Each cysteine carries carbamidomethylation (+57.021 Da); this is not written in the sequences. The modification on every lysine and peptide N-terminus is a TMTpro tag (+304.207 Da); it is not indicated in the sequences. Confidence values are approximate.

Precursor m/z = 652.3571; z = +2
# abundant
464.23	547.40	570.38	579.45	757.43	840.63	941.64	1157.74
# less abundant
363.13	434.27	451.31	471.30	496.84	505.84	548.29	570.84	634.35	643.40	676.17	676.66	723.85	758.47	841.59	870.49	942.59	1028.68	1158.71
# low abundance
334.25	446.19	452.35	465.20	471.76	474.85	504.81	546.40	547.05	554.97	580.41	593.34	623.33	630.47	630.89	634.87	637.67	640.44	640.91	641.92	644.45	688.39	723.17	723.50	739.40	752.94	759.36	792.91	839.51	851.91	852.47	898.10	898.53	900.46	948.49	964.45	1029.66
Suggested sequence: ELPPVTSEQ [0.99]
Mods: only the fixed ones
Precursor mass error: +0.4 ppm
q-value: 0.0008
Neutral mass: 1302.700 Da
Peak annotations: 363.13 (y3), 434.27 (b1), 446.19 (y4-H2O), 464.23 (y4), 465.20 (y4+i), 547.40 (b2), 548.29 (b2+i), 643.40 (precursor-H2O^2), 644.45 (b3), 723.50 (b4-H2O), 739.40 (y7-H2O), 757.43 (y7), 758.47 (y7+i), 840.63 (b5), 841.59 (b5+i), 852.47 (y8-H2O), 870.49 (y8), 941.64 (b6), 942.59 (b6+i), 1028.68 (b7), 1029.66 (b7+i), 1157.74 (b8), 1158.71 (b8+i)

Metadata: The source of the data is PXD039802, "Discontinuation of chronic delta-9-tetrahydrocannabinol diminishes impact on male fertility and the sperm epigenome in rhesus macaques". The sample under study is from Macaca mulatta. Conditions of this sample: run type: fraction series; material: seminal fluid; mixed conditions: pre-THC, moderate THC, heavy THC and post-discontinuation samples plus pooled reference. Enzyme: trypsin. Which instrument? Orbitrap Fusion. Fragment masses are of low resolution, good to about 0.5 m/z.